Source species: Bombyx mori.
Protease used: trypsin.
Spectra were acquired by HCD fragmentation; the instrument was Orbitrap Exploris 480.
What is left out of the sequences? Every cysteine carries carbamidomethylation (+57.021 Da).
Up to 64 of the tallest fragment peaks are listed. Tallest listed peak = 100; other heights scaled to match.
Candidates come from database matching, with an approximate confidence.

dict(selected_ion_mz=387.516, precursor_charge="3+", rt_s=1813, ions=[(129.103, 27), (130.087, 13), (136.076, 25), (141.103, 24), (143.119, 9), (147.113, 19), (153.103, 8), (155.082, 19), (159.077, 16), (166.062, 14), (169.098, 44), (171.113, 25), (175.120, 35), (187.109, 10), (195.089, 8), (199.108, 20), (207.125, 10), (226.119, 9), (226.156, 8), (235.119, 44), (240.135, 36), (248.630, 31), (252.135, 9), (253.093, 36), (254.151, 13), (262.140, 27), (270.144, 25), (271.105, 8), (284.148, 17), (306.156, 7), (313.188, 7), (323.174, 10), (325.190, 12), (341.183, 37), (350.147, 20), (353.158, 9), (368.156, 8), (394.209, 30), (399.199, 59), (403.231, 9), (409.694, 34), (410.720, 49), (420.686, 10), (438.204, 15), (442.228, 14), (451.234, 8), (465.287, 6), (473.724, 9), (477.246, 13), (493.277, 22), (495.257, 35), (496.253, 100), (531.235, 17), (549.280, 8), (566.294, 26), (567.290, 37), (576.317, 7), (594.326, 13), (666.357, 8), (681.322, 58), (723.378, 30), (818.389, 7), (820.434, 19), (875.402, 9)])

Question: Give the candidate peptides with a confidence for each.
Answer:
1. VDAGHDYVER	99%

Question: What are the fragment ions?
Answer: y5 (681.32); y1 (175.12); y6²⁺ (409.69); y4 (566.29); imm. Y (136.08); y9²⁺ (531.24); y7²⁺ (438.20); a2 (187.11); y7 (875.40); y8²⁺ (473.72); y3 (403.23); y6 (818.39)

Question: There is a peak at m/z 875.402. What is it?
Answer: m/z 875.402 is identified as y7, representing the last 7 residues (GHDYVER), charge 1+.